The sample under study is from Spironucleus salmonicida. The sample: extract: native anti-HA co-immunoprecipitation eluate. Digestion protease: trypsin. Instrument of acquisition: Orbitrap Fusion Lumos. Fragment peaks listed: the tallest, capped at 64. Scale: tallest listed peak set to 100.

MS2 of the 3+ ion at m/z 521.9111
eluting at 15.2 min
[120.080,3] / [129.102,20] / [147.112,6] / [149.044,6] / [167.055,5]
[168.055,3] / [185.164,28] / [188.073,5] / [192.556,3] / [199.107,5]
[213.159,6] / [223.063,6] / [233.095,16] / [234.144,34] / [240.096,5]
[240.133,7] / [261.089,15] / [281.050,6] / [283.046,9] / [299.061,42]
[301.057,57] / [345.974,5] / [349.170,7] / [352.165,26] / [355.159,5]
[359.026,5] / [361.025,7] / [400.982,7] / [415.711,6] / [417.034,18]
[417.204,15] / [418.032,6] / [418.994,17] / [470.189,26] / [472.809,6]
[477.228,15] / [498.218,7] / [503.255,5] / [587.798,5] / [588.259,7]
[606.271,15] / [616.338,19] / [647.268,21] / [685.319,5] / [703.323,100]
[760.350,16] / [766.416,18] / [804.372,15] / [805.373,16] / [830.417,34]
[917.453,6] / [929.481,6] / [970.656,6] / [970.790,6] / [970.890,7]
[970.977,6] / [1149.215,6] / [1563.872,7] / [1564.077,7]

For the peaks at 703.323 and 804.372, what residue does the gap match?
The spacing of 101.049 matches threonine (T), whose residue mass is 101.048.

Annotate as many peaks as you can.
y1-H2O 129.10 | y1 147.11 | a2 233.10 | y2 234.14 | b2 261.09 | y3 349.17 | y6++ 352.17 | PEQ internal 355.16 | PEQD internal 470.19 | y4 477.23 | y10++ 587.80 | y5-H2O 588.26 | y5 606.27 | b5 647.27 | y6-H2O 685.32 | y6 703.32 | b6 760.35 | y7 804.37 | y7 isotope 805.37 | y8 917.45

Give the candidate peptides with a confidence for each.
1. MEEKEITPEQDSK, very strong

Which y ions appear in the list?
y1, y2, y3, y4, y5, y6, y7, y8 and y10.

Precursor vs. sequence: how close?
Since the calculated m/z is 521.9117, the error works out to -1.2 ppm.